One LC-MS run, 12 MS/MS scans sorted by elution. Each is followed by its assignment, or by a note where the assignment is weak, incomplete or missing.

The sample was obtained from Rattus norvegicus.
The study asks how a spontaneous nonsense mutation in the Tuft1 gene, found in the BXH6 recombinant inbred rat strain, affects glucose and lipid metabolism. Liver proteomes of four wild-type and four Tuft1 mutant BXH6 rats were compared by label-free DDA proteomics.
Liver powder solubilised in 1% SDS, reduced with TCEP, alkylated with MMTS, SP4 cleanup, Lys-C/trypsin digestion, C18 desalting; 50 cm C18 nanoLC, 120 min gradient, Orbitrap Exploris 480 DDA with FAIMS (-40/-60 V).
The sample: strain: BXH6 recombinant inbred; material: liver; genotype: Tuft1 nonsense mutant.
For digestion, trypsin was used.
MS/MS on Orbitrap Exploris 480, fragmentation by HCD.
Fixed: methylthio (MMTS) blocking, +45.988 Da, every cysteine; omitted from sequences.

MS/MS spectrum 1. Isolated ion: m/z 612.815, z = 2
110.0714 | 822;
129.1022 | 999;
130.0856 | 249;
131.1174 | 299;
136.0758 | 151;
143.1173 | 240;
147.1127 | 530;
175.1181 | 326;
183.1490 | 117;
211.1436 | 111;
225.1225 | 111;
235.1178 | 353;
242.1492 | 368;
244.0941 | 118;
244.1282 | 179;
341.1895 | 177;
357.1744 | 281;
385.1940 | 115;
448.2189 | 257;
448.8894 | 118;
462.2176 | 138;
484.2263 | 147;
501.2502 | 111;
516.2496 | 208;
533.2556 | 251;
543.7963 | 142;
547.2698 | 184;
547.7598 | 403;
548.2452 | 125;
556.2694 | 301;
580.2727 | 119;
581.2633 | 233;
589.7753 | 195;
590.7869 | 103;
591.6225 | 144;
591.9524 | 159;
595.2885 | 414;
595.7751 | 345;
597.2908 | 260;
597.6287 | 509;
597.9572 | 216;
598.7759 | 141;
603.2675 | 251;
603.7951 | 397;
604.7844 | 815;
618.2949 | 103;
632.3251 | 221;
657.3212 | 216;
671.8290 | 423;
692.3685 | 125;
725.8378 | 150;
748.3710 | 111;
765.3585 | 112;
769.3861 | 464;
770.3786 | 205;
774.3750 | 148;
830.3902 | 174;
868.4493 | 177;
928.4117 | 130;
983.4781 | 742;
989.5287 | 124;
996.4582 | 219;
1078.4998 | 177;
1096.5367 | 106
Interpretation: LQDVHVAEGEK [near certain, 99%]
PTMs: none
Molecular formula: C52H85N15O19
Calculated monoisotopic mass: 1223.6146 Da
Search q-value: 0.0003
Order not shown by the fragments: E8-E10
Peak labels:
mz,ion
147.1127,y1
462.2176,y4
533.2556,y5
632.3251,y6
769.3861,y7
385.1940,y7^2+
868.4493,y8
983.4781,y9
556.2694,y10^2+
242.1492,b2
357.1744,b3
692.3685,b6
1078.4998,b10
129.1022,y1-H2O
130.0856,y1-NH3
547.2698,y10-H2O^2+
547.7598,y10-NH3^2+
225.1225,b2-NH3
110.0714,imm. H

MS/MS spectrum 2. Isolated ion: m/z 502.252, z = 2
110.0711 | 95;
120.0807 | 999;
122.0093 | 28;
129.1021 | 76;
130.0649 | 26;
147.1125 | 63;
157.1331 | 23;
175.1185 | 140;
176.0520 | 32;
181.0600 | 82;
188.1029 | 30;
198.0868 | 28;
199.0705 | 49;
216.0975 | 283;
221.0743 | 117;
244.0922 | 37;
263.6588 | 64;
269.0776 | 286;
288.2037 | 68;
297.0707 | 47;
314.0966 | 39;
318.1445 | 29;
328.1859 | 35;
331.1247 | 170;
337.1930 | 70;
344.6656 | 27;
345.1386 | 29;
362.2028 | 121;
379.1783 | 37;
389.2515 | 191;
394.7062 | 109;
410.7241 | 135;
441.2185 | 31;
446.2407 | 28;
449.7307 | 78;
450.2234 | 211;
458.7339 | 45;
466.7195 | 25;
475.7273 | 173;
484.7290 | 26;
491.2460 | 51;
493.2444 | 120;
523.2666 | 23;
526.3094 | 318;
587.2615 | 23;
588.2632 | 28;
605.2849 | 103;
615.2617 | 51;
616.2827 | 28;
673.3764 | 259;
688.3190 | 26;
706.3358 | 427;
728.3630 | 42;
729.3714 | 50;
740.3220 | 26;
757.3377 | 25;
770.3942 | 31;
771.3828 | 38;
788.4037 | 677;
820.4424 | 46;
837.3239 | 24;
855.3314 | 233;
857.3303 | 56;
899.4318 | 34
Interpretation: SQDFHTLR [near certain, 99%]
PTMs: none
Molecular formula: C43H66N14O14
Calculated monoisotopic mass: 1002.4883 Da
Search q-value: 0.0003
Order not shown by the fragments: none
Peak labels:
mz,ion
175.1185,y1
288.2037,y2
389.2515,y3
526.3094,y4
263.6588,y4^2+
673.3764,y5
337.1930,y5^2+
788.4037,y6
394.7062,y6^2+
458.7339,y7^2+
216.0975,b2
331.1247,b3
328.1859,y5-H2O^2+
770.3942,y6-H2O
771.3828,y6-NH3
899.4318,y7-NH3
449.7307,y7-H2O^2+
450.2234,y7-NH3^2+
198.0868,b2-H2O
199.0705,b2-NH3
314.0966,b3-NH3
188.1029,a2
493.2444,parent-H2O^2+
244.0922,int. QD
110.0711,imm. H
120.0807,imm. F
Looks chimeric with: FCTNESQK, 2+, precursor 501.71. Ions: y1 147.1125, b2 297.0707, y3 362.2028, y4 491.2460, y5 605.2849, y6 706.3358, y7 855.3314

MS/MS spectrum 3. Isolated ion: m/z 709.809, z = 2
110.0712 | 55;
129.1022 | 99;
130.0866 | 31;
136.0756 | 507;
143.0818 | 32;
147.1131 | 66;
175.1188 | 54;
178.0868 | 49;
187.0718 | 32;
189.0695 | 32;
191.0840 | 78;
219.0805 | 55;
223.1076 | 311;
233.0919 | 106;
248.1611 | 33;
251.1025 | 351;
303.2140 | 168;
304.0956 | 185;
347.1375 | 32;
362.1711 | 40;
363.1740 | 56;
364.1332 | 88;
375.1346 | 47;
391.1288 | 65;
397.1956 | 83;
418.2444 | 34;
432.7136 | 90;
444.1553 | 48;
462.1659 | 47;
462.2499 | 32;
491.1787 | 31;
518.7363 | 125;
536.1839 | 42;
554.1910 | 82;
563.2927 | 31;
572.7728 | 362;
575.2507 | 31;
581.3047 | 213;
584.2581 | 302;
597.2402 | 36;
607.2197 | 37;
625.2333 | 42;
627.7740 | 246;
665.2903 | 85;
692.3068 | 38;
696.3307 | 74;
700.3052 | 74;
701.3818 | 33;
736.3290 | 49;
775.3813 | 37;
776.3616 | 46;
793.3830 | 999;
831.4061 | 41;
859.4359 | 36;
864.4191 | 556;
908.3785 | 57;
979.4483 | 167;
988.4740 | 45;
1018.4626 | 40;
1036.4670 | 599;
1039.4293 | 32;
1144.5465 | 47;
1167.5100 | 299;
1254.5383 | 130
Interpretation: GEDEEDNNLEVR [likely, 65%] or KYSMGDAPDYDR picked at isotope +1 [long shot, 10%] or something else [long shot, 25%]
Another sequence also explains some of the peaks.
Peak labels for the first candidate:
mz,ion
175.1188,y1
859.4359,y7
988.4740,y8
187.0718,b2

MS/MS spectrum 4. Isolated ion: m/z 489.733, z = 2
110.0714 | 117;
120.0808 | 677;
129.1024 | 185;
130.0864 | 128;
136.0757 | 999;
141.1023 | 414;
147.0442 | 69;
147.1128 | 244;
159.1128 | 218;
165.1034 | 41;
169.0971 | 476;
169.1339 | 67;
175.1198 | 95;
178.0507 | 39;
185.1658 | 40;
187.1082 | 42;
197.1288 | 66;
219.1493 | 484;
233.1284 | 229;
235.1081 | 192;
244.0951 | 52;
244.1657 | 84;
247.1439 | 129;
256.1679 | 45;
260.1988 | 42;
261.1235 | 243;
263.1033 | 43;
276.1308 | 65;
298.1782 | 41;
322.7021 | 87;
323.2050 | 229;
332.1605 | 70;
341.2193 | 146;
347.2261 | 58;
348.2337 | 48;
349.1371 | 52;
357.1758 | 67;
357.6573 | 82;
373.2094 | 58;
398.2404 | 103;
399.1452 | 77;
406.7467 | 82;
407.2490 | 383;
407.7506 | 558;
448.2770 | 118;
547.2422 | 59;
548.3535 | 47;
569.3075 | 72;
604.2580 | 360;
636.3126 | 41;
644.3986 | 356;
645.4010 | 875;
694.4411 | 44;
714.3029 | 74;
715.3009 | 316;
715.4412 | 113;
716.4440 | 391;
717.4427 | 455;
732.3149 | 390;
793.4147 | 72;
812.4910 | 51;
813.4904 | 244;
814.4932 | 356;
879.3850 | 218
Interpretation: VFQGCGPPK [very likely, 90%]
PTMs: only the fixed ones
Molecular formula: C43H67N11O11S2
Calculated monoisotopic mass: 977.4463 Da
Order not shown by the fragments: none
Peak labels:
mz,ion
147.1128,y1
244.1657,y2
341.2193,y3
398.2404,y4
547.2422,y5
604.2580,y6
732.3149,y7
879.3850,y8
247.1439,b2
129.1024,y1-H2O
130.0864,y1-NH3
323.2050,y3-H2O
219.1493,a2
120.0808,imm. F

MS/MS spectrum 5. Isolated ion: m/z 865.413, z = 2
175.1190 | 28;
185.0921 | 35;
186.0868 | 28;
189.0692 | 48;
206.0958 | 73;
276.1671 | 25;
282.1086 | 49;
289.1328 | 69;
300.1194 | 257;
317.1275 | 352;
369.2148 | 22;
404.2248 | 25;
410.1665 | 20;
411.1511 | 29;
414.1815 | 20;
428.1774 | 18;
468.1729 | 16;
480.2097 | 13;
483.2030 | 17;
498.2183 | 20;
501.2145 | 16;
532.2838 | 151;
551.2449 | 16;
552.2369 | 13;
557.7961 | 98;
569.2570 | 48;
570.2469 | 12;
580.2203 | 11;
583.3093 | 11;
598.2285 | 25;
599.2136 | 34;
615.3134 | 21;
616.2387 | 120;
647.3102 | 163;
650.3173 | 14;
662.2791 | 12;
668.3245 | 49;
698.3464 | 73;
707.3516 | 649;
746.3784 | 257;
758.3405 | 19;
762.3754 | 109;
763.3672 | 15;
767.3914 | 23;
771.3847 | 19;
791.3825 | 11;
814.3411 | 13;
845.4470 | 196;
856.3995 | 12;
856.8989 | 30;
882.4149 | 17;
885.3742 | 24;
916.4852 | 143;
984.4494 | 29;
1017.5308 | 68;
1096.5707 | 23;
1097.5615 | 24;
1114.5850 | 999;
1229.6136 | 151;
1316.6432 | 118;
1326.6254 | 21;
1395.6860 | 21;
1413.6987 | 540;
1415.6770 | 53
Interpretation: MGQPSDPTAVVDQQTR [near certain, 99%]
PTMs: none
Molecular formula: C70H116N22O27S
Calculated monoisotopic mass: 1728.8101 Da
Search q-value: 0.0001
Order not shown by the fragments: M1-G2
Peak labels:
mz,ion
175.1190,y1
276.1671,y2
404.2248,y3
532.2838,y4
647.3102,y5
746.3784,y6
845.4470,y7
916.4852,y8
1017.5308,y9
1114.5850,y10
557.7961,y10^2+
1229.6136,y11
615.3134,y11^2+
1316.6432,y12
1413.6987,y13
707.3516,y13^2+
771.3847,y14^2+
189.0692,b2
317.1275,b3
414.1815,b4
501.2145,b5
616.2387,b6
814.3411,b8
885.3742,b9
984.4494,b10
1096.5707,y10-H2O
1097.5615,y10-NH3
650.3173,y12-NH3^2+
1395.6860,y13-H2O
698.3464,y13-H2O^2+
762.3754,y14-H2O^2+
791.3825,y15-NH3^2+
483.2030,b5-H2O
598.2285,b6-H2O
599.2136,b6-NH3
289.1328,a3
856.3995,parent-H2O^2+
856.8989,parent-NH3^2+
185.0921,int. PS
186.0868,int. GQ
282.1086,int. PSD-H2O
300.1194,int. PSD
369.2148,int. PTAV
428.1774,int. QPSD
498.2183,int. PSDPT
569.2570,int. PSDPTA
583.3093,int. PTAVVD

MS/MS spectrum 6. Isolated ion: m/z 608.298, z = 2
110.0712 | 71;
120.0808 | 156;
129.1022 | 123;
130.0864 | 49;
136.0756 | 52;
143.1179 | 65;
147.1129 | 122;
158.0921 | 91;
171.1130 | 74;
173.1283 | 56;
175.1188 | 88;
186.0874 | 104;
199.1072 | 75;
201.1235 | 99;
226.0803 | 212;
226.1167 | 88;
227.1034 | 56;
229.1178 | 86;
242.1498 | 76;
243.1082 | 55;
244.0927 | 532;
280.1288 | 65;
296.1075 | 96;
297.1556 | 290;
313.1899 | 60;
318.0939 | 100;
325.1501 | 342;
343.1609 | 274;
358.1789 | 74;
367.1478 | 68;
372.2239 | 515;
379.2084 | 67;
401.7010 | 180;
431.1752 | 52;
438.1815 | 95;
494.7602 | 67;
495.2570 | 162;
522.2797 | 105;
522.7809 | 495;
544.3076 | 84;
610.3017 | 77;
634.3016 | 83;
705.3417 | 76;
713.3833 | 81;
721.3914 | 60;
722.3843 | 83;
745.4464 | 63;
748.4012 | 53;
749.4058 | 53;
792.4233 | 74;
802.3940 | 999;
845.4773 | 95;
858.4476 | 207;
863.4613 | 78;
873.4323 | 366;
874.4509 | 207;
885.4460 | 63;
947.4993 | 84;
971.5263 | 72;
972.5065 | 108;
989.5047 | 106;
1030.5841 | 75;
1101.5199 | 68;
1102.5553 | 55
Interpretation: ENVAPACLPQK [near certain, 99%]
PTMs: only the fixed ones
Molecular formula: C51H86N14O16S2
Calculated monoisotopic mass: 1214.5788 Da
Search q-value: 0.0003
Order not shown by the fragments: E1-N2, C7-L8, P9-Q10
Peak labels:
mz,ion
147.1129,y1
372.2239,y3
634.3016,y5
705.3417,y6
802.3940,y7
401.7010,y7^2+
873.4323,y8
972.5065,y9
244.0927,b2
343.1609,b3
129.1022,y1-H2O
130.0864,y1-NH3
226.0803,b2-H2O
325.1501,b3-H2O
143.1179,int. VA-CO
171.1130,int. VA
226.1167,int. PQ
318.0939,int. PAC
431.1752,int. PACL

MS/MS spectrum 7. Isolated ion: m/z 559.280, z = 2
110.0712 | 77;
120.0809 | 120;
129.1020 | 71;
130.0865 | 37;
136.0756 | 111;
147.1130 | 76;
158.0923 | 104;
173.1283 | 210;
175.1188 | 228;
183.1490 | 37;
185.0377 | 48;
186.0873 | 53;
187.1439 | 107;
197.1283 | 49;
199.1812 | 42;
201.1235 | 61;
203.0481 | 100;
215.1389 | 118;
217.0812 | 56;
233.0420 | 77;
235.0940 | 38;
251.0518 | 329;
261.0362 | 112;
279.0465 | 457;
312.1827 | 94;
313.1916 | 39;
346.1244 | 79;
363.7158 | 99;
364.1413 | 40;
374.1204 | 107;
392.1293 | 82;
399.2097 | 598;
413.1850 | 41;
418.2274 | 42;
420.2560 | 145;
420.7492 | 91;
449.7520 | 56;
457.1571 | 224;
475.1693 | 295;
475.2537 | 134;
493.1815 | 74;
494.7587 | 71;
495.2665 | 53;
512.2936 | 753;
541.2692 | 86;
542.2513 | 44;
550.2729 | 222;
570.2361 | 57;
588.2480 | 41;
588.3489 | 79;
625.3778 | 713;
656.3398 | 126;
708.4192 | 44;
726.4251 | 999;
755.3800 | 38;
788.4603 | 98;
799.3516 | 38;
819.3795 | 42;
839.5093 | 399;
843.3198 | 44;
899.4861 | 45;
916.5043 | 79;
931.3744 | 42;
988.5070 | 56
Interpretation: ECLTLLSHR [near certain, 99%]
PTMs: only the fixed ones
Molecular formula: C46H80N14O14S2
Calculated monoisotopic mass: 1116.5420 Da
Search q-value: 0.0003
Order not shown by the fragments: S7-H8
Peak labels:
mz,ion
175.1188,y1
399.2097,y3
512.2936,y4
625.3778,y5
313.1916,y5^2+
726.4251,y6
363.7158,y6^2+
839.5093,y7
420.2560,y7^2+
988.5070,y8
494.7587,y8^2+
279.0465,b2
392.1293,b3
493.1815,b4
158.0923,y1-NH3
495.2665,y4-NH3
708.4192,y6-H2O
261.0362,b2-H2O
374.1204,b3-H2O
475.1693,b4-H2O
588.2480,b5-H2O
251.0518,a2
550.2729,parent-H2O^2+
173.1283,int. LS-CO
187.1439,int. LT-CO
197.1283,int. LT-H2O
201.1235,int. LS
215.1389,int. LT
110.0712,imm. H

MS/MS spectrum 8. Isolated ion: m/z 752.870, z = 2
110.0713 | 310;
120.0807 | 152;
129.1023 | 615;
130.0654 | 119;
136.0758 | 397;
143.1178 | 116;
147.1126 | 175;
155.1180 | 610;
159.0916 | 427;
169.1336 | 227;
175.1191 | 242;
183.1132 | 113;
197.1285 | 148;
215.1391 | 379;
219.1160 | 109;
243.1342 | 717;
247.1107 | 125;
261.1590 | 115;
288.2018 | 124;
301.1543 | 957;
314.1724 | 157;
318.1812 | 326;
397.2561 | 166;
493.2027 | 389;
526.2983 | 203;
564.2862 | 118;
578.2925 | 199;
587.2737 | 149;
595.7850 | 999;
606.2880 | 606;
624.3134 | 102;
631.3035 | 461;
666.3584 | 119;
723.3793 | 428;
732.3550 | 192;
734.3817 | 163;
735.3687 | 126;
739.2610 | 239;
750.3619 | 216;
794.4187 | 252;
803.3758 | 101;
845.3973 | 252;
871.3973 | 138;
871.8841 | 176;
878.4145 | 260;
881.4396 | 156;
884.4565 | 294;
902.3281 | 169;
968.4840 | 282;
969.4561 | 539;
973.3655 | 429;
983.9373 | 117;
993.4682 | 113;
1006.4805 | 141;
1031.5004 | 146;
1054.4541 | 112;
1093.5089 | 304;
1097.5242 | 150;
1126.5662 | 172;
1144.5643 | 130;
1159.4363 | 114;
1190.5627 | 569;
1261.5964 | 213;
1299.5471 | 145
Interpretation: LEAPSQQWM[Oxidation]ELR picked at isotope +1 [very likely, 90%]
PTMs: oxidation on M9
Molecular formula: C65H102N18O21S
Calculated monoisotopic mass: 1502.7188 Da
Order not shown by the fragments: L1-E2, M9-E10
Peak labels:
mz,ion
175.1191,y1
288.2018,y2
564.2862,y4
750.3619,y5
878.4145,y6
1006.4805,y7
1093.5089,y8
1190.5627,y9
595.7850,y9^2+
1261.5964,y10
631.3035,y10^2+
243.1342,b2
314.1724,b3
732.3550,y5-H2O
1126.5662,y9-CH4SO
587.2737,y9-NH3^2+
215.1391,a2
159.0916,imm. W

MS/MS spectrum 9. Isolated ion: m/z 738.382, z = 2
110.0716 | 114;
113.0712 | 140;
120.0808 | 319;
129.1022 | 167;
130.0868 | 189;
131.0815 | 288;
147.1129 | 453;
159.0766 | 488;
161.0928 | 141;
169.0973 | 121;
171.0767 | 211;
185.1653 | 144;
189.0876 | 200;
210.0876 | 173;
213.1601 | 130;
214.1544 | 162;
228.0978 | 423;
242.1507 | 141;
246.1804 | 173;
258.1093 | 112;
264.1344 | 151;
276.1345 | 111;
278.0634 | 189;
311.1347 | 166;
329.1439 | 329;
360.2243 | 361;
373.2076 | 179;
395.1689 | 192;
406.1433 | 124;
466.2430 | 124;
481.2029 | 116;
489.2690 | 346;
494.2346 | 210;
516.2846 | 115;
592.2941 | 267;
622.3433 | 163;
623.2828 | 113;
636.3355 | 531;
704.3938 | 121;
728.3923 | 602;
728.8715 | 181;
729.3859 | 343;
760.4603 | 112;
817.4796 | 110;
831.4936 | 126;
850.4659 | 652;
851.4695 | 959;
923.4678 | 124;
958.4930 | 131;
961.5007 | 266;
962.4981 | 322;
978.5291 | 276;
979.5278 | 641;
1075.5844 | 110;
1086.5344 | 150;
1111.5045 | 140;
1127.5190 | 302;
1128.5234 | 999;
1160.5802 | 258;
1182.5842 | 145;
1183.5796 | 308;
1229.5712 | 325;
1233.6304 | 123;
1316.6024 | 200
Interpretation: TMPASFLPPSSVNK [very likely, 90%]
PTMs: none
Molecular formula: C66H106N16O20S
Calculated monoisotopic mass: 1474.7490 Da
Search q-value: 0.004
Order not shown by the fragments: T1-M2, P3-A4, S5-L7, P8-S11, V12-N13
Peak labels:
mz,ion
147.1129,y1
360.2243,y3
728.3923,y7
1075.5844,y10
622.3433,y12^2+
129.1022,y1-H2O
130.0868,y1-NH3
516.2846,y5-H2O
729.3859,parent-H2O^2+
120.0808,imm. F
Looks chimeric with: ASSTCQLTFENVK, 2+, precursor 737.34. Ions: b2 159.0766, y2 246.1804, y4 489.2690, y5 636.3355, y7 850.4659, y8 978.5291, y9 1127.5190

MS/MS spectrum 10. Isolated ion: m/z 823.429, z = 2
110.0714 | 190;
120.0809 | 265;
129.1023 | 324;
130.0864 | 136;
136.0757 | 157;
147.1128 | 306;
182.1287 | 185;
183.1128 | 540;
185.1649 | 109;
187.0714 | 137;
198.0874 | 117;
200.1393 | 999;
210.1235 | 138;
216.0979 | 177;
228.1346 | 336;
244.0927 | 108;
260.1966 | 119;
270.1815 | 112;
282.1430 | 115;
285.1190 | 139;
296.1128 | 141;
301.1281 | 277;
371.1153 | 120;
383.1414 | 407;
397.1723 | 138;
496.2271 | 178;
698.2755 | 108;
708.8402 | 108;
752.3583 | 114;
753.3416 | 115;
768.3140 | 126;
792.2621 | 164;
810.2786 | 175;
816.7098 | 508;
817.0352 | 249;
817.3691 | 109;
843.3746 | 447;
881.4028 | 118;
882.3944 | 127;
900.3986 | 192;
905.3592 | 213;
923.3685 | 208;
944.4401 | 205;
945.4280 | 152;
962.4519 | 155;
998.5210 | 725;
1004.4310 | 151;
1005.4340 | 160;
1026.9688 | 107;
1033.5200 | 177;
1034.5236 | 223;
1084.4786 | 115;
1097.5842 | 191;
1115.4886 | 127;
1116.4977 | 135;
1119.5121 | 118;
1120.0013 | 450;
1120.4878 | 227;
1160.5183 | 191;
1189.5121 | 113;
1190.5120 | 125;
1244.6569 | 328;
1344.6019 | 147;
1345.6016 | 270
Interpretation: GSASVFVPYVTEVYK [very likely, 90%]
PTMs: none
Molecular formula: C78H116N16O23
Calculated monoisotopic mass: 1644.8399 Da
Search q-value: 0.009
Order not shown by the fragments: G1-A3, S4-V5, P8-Y14
Peak labels:
mz,ion
147.1128,y1
998.5210,y8
1097.5842,y9
1244.6569,y10
216.0979,b3
129.1023,y1-H2O
130.0864,y1-NH3
198.0874,b3-H2O
285.1190,b4-H2O
120.0809,imm. F
136.0757,imm. Y

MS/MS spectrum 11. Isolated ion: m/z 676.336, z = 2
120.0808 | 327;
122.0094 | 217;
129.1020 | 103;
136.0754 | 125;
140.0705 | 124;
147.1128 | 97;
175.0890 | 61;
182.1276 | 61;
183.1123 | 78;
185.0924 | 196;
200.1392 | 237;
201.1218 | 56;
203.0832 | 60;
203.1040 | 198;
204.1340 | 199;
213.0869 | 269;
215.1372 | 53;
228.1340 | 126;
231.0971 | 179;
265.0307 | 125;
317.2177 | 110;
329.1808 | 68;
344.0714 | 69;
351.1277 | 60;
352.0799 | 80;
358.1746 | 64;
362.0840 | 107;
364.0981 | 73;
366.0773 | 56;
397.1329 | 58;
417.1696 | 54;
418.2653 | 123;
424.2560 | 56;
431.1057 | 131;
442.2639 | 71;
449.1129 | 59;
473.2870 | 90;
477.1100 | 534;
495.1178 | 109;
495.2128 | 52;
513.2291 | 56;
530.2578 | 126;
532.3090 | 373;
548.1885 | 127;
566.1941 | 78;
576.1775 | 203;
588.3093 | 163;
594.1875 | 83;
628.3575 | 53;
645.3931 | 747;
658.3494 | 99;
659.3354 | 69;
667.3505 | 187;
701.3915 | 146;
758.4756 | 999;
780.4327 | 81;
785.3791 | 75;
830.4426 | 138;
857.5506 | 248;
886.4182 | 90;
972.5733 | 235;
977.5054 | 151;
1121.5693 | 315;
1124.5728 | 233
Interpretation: ETCDVIINTLGK [near certain, 99%]
PTMs: only the fixed ones
Molecular formula: C56H98N14O20S2
Calculated monoisotopic mass: 1350.6523 Da
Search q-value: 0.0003
Order not shown by the fragments: E1-T2
Peak labels:
mz,ion
147.1128,y1
204.1340,y2
317.2177,y3
418.2653,y4
532.3090,y5
645.3931,y6
758.4756,y7
857.5506,y8
972.5733,y9
1121.5693,y10
231.0971,b2
495.1178,b4
594.1875,b5
129.1020,y1-H2O
213.0869,b2-H2O
362.0840,b3-H2O
477.1100,b4-H2O
576.1775,b5-H2O
203.1040,a2
566.1941,a5
200.1392,int. IN-CO
215.1372,int. TL
228.1340,int. IN
265.0307,int. CD
329.1808,int. INT
364.0981,int. CDV
366.0773,int. TCD
442.2639,int. IINT

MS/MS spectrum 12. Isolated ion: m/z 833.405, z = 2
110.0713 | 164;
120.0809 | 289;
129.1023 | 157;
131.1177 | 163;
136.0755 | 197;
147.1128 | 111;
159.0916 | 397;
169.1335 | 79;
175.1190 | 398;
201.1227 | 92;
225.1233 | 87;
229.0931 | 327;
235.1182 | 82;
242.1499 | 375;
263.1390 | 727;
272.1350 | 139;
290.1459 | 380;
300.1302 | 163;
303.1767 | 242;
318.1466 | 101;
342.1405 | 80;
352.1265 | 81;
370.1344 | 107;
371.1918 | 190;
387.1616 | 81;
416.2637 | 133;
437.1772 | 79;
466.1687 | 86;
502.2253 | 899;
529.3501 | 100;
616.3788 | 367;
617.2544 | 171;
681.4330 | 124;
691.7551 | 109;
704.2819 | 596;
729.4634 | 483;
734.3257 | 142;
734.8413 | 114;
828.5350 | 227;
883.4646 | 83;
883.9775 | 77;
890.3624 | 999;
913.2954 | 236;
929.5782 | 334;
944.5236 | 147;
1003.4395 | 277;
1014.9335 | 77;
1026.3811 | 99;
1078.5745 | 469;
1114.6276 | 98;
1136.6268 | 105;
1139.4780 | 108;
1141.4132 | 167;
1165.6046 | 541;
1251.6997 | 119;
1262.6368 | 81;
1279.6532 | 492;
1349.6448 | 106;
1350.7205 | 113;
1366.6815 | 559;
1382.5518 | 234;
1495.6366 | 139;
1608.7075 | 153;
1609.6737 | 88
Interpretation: GGNASNSCTVLSLLGAR [near certain, 99%]
PTMs: only the fixed ones
Molecular formula: C66H116N22O24S2
Calculated monoisotopic mass: 1664.7974 Da
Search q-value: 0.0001
Order not shown by the fragments: G1-N3, G15-A16
Peak labels:
mz,ion
175.1190,y1
303.1767,y3
416.2637,y4
529.3501,y5
616.3788,y6
729.4634,y7
828.5350,y8
929.5782,y9
1078.5745,y10
1165.6046,y11
1279.6532,y12
1366.6815,y13
229.0931,b3
300.1302,b4
387.1616,b5
1262.6368,y12-NH3
1349.6448,y13-NH3
370.1344,b5-NH3
272.1350,a4
242.1499,int. LGA